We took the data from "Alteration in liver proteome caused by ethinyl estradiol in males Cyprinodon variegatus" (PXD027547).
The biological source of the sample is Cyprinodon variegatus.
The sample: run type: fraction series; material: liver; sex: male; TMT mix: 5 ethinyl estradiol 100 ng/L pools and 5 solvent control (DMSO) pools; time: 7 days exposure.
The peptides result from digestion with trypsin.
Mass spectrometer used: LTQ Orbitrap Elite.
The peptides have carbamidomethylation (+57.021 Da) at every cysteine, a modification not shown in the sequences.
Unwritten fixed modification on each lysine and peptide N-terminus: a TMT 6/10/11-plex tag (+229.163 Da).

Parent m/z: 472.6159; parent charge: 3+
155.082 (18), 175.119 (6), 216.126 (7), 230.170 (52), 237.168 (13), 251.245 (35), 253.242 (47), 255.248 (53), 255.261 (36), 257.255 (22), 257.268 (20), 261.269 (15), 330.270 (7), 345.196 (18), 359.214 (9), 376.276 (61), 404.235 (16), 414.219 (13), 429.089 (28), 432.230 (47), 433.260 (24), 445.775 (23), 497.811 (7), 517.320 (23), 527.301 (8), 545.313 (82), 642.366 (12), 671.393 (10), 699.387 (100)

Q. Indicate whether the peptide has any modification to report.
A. No modification to report.

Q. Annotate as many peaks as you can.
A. 155.082 is int(PG), 230.170 is tag ion, 237.168 is y2^2+, 345.196 is b1, 376.276 is y1, 404.235 is a2, 414.219 is b2-H2O, 432.230 is b2, 517.320 is a3, 527.301 is b3-H2O, 545.313 is b3, 642.366 is b4, 671.393 is a5, 699.387 is b5

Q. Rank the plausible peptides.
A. DSLPGPFPK
Confidence: high, 99%

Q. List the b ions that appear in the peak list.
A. b1, b2, b3, b4 and b5.